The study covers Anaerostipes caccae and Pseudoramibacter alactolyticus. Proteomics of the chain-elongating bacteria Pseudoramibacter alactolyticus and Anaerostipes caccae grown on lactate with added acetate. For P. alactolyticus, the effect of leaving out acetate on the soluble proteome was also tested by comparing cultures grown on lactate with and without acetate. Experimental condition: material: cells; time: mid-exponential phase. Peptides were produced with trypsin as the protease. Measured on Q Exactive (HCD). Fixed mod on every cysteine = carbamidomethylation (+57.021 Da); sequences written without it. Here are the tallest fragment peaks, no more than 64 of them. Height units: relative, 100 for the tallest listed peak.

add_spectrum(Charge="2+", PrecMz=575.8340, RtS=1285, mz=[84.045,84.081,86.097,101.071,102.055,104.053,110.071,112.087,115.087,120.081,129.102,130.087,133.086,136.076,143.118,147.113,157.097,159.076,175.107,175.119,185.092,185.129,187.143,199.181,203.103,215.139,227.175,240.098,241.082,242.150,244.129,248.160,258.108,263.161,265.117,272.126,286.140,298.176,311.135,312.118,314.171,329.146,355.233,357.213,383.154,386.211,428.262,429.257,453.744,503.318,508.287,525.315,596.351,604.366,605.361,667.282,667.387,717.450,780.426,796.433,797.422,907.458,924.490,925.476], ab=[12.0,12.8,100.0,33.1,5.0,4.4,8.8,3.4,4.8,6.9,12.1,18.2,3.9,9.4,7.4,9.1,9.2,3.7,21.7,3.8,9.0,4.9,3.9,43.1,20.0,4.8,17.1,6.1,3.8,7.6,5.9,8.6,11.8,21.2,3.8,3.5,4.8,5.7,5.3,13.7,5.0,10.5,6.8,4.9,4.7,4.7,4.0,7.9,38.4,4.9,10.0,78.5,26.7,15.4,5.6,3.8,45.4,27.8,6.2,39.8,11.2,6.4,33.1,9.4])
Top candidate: LIQEAAPPGVR - 0.99
Chemical formula: C51H87N15O15 | Calculated monoisotopic mass: 1149.6506 Da | Precursor mass error: +2.5 ppm
Marked peaks:
mz,ion
86.097,imm L/I
525.315,y5
667.387,y7
199.181,a2
796.433,y8
453.744,y9-H2O++
101.071,imm Q
924.490,y9
596.351,y6
263.161,y5++
227.175,b2
129.102,int(GV-CO)
84.045,imm E-H2O
258.108,int(QE)
329.146,int(QEA)
508.287,y5-NH3
157.097,int(GV)
242.150,int(IQ)
355.233,b3
907.458,y9-NH3
240.098,int(QE-H2O)
311.135,int(QEA-H2O)
102.055,imm E
428.262,y4
175.119,y1
272.126,int(EAA)
112.087,imm R-NH3